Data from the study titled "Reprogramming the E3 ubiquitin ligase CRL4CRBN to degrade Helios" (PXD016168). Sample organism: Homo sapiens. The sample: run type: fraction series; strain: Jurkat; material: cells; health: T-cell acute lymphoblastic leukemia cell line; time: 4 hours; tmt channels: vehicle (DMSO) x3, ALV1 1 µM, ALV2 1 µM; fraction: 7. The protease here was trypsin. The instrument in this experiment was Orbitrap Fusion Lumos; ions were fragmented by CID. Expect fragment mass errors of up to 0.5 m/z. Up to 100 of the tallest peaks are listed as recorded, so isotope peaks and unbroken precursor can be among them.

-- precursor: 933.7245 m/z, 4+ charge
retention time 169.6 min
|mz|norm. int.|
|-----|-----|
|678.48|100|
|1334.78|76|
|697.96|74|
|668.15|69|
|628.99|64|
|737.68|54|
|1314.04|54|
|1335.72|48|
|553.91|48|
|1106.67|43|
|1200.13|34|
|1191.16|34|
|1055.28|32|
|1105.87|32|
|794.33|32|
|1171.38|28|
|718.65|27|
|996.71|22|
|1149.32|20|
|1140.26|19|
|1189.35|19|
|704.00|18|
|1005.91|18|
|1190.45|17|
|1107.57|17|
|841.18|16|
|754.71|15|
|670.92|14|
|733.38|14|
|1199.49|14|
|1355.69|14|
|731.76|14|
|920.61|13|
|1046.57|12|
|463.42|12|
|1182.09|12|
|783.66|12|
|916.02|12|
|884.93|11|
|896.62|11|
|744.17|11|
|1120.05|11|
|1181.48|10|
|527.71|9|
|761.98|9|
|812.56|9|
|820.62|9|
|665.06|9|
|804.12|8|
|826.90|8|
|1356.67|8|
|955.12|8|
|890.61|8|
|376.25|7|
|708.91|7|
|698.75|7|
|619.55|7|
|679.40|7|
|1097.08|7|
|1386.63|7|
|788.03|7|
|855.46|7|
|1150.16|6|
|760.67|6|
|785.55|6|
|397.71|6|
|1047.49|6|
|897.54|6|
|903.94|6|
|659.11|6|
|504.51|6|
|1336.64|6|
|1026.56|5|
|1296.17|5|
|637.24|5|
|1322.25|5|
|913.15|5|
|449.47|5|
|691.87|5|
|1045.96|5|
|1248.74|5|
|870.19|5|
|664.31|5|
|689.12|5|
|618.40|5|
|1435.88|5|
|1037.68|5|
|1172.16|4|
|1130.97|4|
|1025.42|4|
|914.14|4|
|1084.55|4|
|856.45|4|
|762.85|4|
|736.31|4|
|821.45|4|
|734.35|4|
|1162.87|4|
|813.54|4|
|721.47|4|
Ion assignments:
m/z 376.25: y1
m/z 504.51: y2
m/z 618.40: y3
m/z 733.38: y4
m/z 896.62: y5
m/z 1106.67: y7
m/z 553.91: y7^2
m/z 1334.78: y9
m/z 668.15: y9^2
m/z 718.65: y10^2
m/z 761.98: y11^2
m/z 1189.35: y19^2
m/z 1296.17: y21^2
m/z 463.42: b6^2
m/z 527.71: b7^2
m/z 628.99: b9^2
m/z 1355.69: b10
m/z 678.48: b10^2
m/z 783.66: b12^2
m/z 841.18: b13^2
m/z 890.61: b14^2
m/z 955.12: b15^2
m/z 1005.91: b16^2
m/z 1055.28: b17^2
m/z 1105.87: b18^2
m/z 1149.32: b19^2
m/z 1199.49: b20^2
m/z 1314.04: b22^2
m/z 794.33: b5-18
m/z 996.71: b16-18^2
m/z 812.56: b5 or y12^2
m/z 734.35: y4 isotope
m/z 897.54: y5 isotope
m/z 1107.57: y7 isotope
m/z 1335.72: y9 isotope
m/z 1356.67: b10 isotope
Candidates:
#1 [TMT6plex]-QHESTIESDVPIDVETVTSTPMPLYDNQK[TMT6plex] | 98%
Calculated monoisotopic mass: 3730.8653 Da
Mass error: +1.0 ppm
Intensity explained: 57%
Cleavages seen: 20 of 28
Precursor neutral mass: 3730.869 Da